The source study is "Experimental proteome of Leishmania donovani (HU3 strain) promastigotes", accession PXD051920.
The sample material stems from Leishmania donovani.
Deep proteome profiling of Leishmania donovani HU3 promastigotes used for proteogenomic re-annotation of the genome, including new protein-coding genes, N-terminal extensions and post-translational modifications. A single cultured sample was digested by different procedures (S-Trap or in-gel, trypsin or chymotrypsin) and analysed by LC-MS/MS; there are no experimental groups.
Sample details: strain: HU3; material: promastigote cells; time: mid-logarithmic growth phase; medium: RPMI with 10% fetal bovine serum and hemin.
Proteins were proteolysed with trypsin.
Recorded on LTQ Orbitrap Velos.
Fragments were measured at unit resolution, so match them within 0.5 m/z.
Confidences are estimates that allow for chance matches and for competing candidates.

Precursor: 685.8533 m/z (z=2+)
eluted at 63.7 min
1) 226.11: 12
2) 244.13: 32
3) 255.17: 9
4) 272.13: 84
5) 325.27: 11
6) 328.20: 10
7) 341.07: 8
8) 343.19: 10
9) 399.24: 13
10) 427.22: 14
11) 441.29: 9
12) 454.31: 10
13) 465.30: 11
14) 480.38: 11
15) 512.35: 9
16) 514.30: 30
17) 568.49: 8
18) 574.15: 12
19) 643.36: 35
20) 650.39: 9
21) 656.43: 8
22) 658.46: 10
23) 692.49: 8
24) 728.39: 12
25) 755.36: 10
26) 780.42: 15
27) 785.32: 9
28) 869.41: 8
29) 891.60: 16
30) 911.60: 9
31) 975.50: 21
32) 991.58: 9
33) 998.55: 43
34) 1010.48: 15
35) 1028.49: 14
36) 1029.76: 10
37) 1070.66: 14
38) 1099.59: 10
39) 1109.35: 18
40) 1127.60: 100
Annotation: y2 +PK (244.13); y3 +V (343.19); y4 +H (480.38); y5 +Y (643.36); y6 +H (780.42); y7 +M (911.60); y8 +S (998.55); b7 (728.39); b9 +YH (1028.49); b10 +V (1127.60); y2-H2O (226.11); y3-H2O (325.27); b9-H2O (1010.48); a10 (1099.59)
ID: STAISMHYHVPK (prob. 0.99)
Mods: none
Error: +7.9 ppm
Precursor neutral mass: 1369.692 Da
Stretches of unproven order: S1-I4, P11-K12